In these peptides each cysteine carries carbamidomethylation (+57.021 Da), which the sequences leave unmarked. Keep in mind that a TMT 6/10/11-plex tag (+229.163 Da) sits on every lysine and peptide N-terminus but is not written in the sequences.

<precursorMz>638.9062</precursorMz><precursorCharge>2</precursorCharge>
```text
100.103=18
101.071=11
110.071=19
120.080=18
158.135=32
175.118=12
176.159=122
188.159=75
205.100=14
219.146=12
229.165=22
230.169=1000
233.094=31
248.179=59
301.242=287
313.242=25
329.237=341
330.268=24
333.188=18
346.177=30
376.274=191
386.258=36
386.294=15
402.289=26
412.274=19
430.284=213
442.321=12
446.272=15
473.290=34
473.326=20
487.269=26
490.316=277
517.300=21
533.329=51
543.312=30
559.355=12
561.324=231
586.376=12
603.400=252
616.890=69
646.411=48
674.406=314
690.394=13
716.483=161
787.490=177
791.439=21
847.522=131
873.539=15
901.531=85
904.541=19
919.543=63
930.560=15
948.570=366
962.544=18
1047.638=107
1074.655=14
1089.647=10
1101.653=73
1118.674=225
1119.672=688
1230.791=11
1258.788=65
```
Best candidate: VTMLLNK [99%]
Modifications: only the fixed ones; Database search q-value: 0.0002; Source protein: Doublecortin domain-containing protein (NEMVEDRAFT_v1g94939, A7RVP9); Location: 140-146; Organism: Nematostella vectensis; Observed mass: 1275.798 Da; Order not fixed by the main ion series: none
Fragment matches:
- 376.274: y1 +K
- 490.316: y2 +N
- 603.400: y3 +L
- 716.483: y4 +L
- 847.522: y5 +M
- 948.570: y6 +T
- 329.237: b1 +V
- 430.284: b2 +T
- 561.324: b3 +M
- 674.406: b4 +L
- 787.490: b5 +L
- 901.531: b6 +N
- 473.290: y2-NH3
- 586.376: y3-NH3
- 930.560: y6-H2O
- 412.274: b2-H2O
- 543.312: b3-H2O
- 301.242: a1
- 402.289: a2
- 533.329: a3
- 646.411: a4
- 873.539: a6
- 205.100: internal TM-CO
- 233.094: internal TM
- 346.177: internal TML
- 230.169: tag ion

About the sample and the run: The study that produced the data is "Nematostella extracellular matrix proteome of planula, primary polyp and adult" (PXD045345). Species: Nematostella vectensis. Recorded for this sample: material: decellularized mesoglea (extracellular matrix). Protein digestion was performed with trypsin. The peptides were measured on Q Exactive.